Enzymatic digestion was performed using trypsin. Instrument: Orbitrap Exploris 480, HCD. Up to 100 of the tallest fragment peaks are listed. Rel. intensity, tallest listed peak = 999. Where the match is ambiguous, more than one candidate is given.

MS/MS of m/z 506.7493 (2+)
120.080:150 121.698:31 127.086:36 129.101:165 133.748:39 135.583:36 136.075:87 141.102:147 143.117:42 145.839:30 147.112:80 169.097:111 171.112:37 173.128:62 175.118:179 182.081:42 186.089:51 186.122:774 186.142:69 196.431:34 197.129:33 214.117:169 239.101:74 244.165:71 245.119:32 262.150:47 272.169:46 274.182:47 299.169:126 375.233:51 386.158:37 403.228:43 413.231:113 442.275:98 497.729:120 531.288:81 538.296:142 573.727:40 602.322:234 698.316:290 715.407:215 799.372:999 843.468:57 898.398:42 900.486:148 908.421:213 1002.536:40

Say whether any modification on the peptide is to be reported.
The answer is yes: carbamidomethylation on C4.

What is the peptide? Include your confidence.
NVTC(+57.02)YISR (confidence 0.99)

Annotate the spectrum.
- y(1), 175.118
- y(2), 262.150
- y(3), 375.233
- y(4), 538.296
- y(6), 799.372
- b(2), 214.117
- a(2), 186.122
- imm(Y), 136.075

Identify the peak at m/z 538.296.
m/z 538.296 is y(4): the last 4 residues (YISR), charge 1+.

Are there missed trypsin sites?
None.

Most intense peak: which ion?
Assignment for m/z 799.372: y(6), i.e. the last 6 residues (TCYISR), charge 1+.